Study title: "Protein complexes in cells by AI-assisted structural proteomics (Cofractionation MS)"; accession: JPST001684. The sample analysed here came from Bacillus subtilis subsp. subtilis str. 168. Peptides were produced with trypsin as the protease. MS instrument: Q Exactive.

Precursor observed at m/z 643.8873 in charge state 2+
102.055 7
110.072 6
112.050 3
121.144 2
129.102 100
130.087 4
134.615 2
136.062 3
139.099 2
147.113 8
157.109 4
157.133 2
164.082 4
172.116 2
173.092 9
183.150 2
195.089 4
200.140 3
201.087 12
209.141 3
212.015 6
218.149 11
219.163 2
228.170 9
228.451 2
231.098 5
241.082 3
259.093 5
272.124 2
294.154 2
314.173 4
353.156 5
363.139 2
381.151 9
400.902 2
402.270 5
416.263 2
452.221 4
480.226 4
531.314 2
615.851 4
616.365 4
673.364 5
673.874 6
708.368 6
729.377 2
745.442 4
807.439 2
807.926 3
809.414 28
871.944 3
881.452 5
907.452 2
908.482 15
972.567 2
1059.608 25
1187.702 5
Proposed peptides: {"VKSNLTLEAIAK": "very high, 99%"}
Mods: none
Precursor mass error: -0.4 ppm
Matched intensity: 48%
Protein: Trigger factor (tig, P80698)
Observed mass: 1285.760 Da
Order not shown by the fragments: N4-L5, T6-L7, A9-I10
Matched peaks: y1 147.113 | y2 218.149 | y4 402.270 | y5 531.314 | y7 745.442 | y9 972.567 | y10 1059.608 | y11 1187.702 | b2 228.170 | y1-H2O 129.102 | y1-NH3 130.087 | y2-H2O 200.140 | imm E 102.055